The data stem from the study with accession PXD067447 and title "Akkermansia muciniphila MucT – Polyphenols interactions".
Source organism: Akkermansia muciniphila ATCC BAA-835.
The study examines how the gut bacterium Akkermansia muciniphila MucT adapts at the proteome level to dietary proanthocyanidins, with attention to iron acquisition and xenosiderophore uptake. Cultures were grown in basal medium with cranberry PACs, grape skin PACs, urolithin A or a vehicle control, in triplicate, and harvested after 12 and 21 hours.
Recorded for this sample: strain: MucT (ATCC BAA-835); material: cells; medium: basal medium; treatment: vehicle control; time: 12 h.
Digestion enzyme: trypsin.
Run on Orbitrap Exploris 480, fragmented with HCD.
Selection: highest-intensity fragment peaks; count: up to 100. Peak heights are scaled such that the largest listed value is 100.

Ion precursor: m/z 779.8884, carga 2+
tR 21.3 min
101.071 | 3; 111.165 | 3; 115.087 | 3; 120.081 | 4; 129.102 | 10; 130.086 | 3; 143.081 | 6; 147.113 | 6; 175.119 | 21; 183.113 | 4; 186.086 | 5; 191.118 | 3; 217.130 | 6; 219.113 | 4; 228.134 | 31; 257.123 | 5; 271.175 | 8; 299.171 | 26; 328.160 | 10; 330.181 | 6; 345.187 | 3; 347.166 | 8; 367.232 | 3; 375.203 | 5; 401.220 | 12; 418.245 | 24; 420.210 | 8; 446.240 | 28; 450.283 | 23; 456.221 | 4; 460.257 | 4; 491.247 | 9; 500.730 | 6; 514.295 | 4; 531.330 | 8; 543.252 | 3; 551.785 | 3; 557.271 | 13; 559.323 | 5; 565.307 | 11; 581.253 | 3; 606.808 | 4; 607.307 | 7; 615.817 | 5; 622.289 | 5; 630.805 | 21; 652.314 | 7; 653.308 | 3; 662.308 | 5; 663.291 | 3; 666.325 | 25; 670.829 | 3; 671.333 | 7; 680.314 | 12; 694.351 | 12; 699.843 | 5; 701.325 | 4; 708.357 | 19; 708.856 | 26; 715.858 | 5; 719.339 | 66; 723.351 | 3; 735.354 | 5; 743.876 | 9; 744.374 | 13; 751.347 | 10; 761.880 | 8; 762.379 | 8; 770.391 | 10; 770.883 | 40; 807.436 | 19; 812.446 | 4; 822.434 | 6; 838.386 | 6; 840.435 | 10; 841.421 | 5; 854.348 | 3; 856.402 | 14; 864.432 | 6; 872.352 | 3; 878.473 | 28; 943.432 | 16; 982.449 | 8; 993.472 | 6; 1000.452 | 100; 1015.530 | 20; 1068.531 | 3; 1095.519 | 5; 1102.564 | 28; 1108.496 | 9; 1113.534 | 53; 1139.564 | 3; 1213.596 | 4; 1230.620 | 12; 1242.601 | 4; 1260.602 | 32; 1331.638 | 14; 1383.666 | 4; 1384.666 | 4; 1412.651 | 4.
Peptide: AGVAFIGSHPMAGSEK (confident)
Error: +0.8 ppm
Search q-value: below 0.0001
Source protein: Prephenate dehydrogenase (Amuc_0337, B2UMX0)
Precursor neutral mass: 1557.762 Da
Order taken from the database: G13-E15
Fragment ions:
| m/z | ion |
|---|---|
| 1000.452 | y10 |
| 719.339 | y7 |
| 1113.534 | y11 |
| 770.883 | p-H2O 2+ |
| 1260.602 | y12 |
| 228.134 | b3 |
| 446.240 | b5 |
| 299.171 | b4 |
| 666.325 | y13 2+ |
| 418.245 | a5 |
| 630.805 | y12 2+ |
| 943.432 | y9 |
| 856.402 | y8 |
| 1331.638 | y13 |
| 557.271 | y11 2+ |
| 744.374 | y15 2+ |
| 129.102 | y1-H2O |
| 840.435 | b9 |
| 491.247 | y5 |
| 271.175 | a4 |
| 531.330 | a6 |
| 420.210 | y4 |
| 982.449 | y10-H2O |
| 147.113 | y1 |
| 838.386 | y8-H2O |
| 500.730 | y10 2+ |
| 622.289 | y6 |
| 559.323 | b6 |
| 715.858 | y14 2+ |
| 375.203 | internal GVAF |
| 1095.519 | y11-H2O |
| 812.446 | a9 |
| 1384.666 | a15 |
| 1242.601 | y12-H2O |
| 701.325 | y7-H2O |
| 120.081 | F immonium |
| 219.113 | internal AF |
| 1412.651 | b15 |
| 1139.564 | b12 |
| 1068.531 | b11 |
| 130.086 | y1-NH3 |
| 101.071 | a2 |
| 191.118 | internal AF-CO |